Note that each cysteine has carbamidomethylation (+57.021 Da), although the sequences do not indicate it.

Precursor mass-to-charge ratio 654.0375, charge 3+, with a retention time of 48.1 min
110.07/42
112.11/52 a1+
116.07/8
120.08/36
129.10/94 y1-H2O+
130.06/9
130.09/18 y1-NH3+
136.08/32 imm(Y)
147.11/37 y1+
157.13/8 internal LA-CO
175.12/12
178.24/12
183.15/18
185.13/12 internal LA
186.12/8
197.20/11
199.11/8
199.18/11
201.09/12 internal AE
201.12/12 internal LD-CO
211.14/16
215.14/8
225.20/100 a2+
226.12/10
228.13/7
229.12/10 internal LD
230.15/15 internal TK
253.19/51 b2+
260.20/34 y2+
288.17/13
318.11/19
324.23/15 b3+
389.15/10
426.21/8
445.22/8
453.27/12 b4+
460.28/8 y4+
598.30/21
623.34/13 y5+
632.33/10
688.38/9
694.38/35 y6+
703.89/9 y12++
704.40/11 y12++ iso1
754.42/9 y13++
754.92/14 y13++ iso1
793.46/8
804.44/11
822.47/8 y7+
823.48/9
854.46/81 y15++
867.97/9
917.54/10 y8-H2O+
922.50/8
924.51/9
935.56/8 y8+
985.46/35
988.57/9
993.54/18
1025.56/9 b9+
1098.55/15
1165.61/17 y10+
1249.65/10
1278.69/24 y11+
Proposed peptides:
- [Delta:H(2)C(2)]-ILAETKLDDLKAYAEIK (confidence 0.85)
Calculated mass: 1959.0928 Da; Error: -1.1 ppm; Share of listed intensity explained: 63%; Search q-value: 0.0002; Precursor neutral mass: 1959.091 Da; Residues whose order the peaks leave open: I1-L2, A14-E15

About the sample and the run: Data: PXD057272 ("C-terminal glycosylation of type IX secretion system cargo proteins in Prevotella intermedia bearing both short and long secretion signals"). Taxon: Prevotella intermedia ATCC 25611 = DSM 20706. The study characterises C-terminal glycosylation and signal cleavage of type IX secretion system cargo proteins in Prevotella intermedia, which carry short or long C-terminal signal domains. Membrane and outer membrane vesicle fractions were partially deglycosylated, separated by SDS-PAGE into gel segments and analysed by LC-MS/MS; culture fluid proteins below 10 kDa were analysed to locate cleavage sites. Experimental condition: strain: ATCC 25611; medium: brain-heart infusion and tryptic soy broth with hemin, vitamin K and cysteine; time: 24 h growth. Protein cleavage by trypsin. The spectra were recorded on Orbitrap Fusion Lumos.